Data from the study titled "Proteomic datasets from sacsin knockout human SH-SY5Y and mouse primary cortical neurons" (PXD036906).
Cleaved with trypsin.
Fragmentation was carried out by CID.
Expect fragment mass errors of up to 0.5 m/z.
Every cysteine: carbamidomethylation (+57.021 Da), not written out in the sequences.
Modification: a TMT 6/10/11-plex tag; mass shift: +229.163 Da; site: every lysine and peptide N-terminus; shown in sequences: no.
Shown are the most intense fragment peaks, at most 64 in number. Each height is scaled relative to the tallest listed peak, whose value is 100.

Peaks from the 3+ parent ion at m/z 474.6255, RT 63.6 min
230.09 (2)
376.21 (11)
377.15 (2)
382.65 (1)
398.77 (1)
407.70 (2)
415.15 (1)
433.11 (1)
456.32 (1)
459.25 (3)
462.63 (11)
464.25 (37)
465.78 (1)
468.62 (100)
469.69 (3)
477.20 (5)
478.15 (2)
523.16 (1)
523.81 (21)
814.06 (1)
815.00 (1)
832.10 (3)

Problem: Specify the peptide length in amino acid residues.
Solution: 9 residues long.

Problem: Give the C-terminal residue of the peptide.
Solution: K, that is, lysine.

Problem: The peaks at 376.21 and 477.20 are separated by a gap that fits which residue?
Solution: Observed 100.99, residue mass 101.05, matched to threonine (T).

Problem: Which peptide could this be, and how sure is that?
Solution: IDSISSLTK (0.99)

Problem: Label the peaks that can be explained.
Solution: 376.21 = y1; 477.20 = y2; 523.81 = b8++; 459.25 = y2-H2O; 407.70 = b6-H2O++; 464.25 = b7-H2O++; 468.62 = prec-H2O+++; 377.15 = y1 isotope; 478.15 = y2 isotope

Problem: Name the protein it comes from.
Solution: Reticulon-3 (Rtn3, Q9ES97), residues 750 to 758.